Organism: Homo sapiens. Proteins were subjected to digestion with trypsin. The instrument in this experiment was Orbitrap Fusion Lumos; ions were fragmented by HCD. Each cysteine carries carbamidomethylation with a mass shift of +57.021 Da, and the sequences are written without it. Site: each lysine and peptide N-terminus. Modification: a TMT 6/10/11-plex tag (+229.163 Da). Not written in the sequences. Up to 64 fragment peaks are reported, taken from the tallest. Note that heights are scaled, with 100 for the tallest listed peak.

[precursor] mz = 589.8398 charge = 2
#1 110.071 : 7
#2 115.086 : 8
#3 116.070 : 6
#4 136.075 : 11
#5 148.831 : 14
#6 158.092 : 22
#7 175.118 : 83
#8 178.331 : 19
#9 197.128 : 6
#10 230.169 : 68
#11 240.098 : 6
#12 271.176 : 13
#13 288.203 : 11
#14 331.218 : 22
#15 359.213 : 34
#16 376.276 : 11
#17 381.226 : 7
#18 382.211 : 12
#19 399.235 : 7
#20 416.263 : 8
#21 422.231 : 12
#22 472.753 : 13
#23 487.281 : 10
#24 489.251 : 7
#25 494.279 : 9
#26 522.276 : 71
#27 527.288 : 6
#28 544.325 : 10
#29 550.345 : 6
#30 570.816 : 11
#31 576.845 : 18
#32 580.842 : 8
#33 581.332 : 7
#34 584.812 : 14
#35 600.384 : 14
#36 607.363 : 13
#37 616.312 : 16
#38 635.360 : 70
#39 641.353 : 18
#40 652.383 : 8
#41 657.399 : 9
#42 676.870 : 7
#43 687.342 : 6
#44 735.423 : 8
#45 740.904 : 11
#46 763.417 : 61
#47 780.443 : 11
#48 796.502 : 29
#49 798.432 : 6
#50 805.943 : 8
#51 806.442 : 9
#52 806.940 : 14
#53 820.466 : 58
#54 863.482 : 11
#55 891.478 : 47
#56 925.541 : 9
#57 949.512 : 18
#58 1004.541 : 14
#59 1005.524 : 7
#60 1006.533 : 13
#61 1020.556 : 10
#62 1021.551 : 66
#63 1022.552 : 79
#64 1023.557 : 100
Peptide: EYIQQLR
How sure: 85%
Other possibilities: EYLQQLR - 15%
The sequence fits with Ile and with Leu.
Modified residues: only the fixed ones | Calculated mass: 1177.6658 Da | Precursor error: -0.6 ppm | Precursor neutral mass: 1177.665 Da | Order not fixed by the main ion series: none
What each peak is (first sequence):
136.075,imm(Y)
158.092,y1-NH3
175.118,y1
230.169,cleaved tag
271.176,y2-NH3
288.203,y2
331.218,a1
359.213,b1
399.235,y3-NH3
416.263,y3
494.279,a2
522.276,b2
527.288,y4-NH3
544.325,y4
581.332,prec-NH3(2+)
607.363,a3
635.360,b3
657.399,y5
735.423,a4
763.417,b4
820.466,y6
863.482,a5
891.478,b5